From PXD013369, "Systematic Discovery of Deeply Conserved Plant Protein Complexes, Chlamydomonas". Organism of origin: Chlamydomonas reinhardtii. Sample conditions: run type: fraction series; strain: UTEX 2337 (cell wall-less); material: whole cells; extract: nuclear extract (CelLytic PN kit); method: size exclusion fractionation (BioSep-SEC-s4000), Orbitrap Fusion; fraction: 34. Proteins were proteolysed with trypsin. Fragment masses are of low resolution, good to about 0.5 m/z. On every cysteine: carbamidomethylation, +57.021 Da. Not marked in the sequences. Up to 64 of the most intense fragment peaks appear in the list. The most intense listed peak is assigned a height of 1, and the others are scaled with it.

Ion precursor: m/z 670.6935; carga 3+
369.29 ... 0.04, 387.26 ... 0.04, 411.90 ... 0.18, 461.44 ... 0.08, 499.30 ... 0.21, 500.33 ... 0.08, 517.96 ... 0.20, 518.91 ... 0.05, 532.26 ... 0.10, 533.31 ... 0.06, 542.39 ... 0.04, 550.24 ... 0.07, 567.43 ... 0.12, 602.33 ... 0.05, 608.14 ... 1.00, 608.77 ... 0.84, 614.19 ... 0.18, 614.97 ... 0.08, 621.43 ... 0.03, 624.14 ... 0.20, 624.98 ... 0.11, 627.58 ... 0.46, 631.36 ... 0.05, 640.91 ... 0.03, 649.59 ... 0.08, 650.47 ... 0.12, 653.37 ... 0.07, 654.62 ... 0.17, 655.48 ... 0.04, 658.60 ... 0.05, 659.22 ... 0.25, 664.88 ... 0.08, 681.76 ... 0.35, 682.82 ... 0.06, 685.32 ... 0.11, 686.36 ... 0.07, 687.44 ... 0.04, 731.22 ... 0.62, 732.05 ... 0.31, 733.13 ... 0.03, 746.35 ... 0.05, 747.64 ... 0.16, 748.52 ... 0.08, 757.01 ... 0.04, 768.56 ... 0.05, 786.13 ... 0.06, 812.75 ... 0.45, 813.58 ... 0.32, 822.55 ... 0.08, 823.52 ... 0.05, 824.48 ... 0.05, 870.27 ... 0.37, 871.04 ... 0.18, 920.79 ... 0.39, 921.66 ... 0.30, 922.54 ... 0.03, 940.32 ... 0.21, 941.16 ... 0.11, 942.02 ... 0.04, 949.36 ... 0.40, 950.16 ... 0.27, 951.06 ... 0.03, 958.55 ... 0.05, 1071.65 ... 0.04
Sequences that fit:
1. LGTDYVDLVLVHWPGVAR, 0.99
Theoretical neutral mass: 2009.0734 Da
Bond coverage: 12 of 17
Protein: NADP-dependent oxidoreductase domain-containing protein (CHLRE_03g201327v5, A0A2K3DZK4)
Residues: 111-128
Observed mass: 2009.059 Da
Residues the ladder does not order: L10-V11, P14-R18
Fragment annotation:
369.29 ... 0.04 <none>, 387.26 ... 0.04 <b4>, 411.90 ... 0.18 <y7²⁺>, 461.44 ... 0.08 <none>, 499.30 ... 0.21 <y5>, 500.33 ... 0.08 <y5 isotope>, 517.96 ... 0.20 <y9²⁺>, 518.91 ... 0.05 <none>, 532.26 ... 0.10 <b5-H2O>, 533.31 ... 0.06 <none>, 542.39 ... 0.04 <none>, 550.24 ... 0.07 <b5>, 567.43 ... 0.12 <y10²⁺>, 602.33 ... 0.05 <none>, 608.14 ... 1.00 <none>, 608.77 ... 0.84 <none>, 614.19 ... 0.18 <y16³⁺>, 614.97 ... 0.08 <none>, 621.43 ... 0.03 <none>, 624.14 ... 0.20 <y11²⁺>, 624.98 ... 0.11 <none>, 627.58 ... 0.46 <none>, 631.36 ... 0.05 <b6-H2O>, 640.91 ... 0.03 <none>, 649.59 ... 0.08 <none>, 650.47 ... 0.12 <none>, 653.37 ... 0.07 <none>, 654.62 ... 0.17 <b12-H2O²⁺>, 655.48 ... 0.04 <none>, 658.60 ... 0.05 <none>, 659.22 ... 0.25 <none>, 664.88 ... 0.08 <prec-H2O³⁺>, 681.76 ... 0.35 <y12²⁺>, 682.82 ... 0.06 <none>, 685.32 ... 0.11 <y6>, 686.36 ... 0.07 <none>, 687.44 ... 0.04 <none>, 731.22 ... 0.62 <y13²⁺>, 732.05 ... 0.31 <none>, 733.13 ... 0.03 <none>, 746.35 ... 0.05 <b7-H2O>, 747.64 ... 0.16 <b13-H2O²⁺>, 748.52 ... 0.08 <none>, 757.01 ... 0.04 <none>, 768.56 ... 0.05 <none>, 786.13 ... 0.06 <none>, 812.75 ... 0.45 <y14²⁺>, 813.58 ... 0.32 <none>, 822.55 ... 0.08 <y7>, 823.52 ... 0.05 <y7 isotope>, 824.48 ... 0.05 <none>, 870.27 ... 0.37 <y15²⁺>, 871.04 ... 0.18 <none>, 920.79 ... 0.39 <y16²⁺>, 921.66 ... 0.30 <none>, 922.54 ... 0.03 <none>, 940.32 ... 0.21 <none>, 941.16 ... 0.11 <none>, 942.02 ... 0.04 <none>, 949.36 ... 0.40 <y17²⁺>, 950.16 ... 0.27 <none>, 951.06 ... 0.03 <none>, 958.55 ... 0.05 <none>, 1071.65 ... 0.04 <none>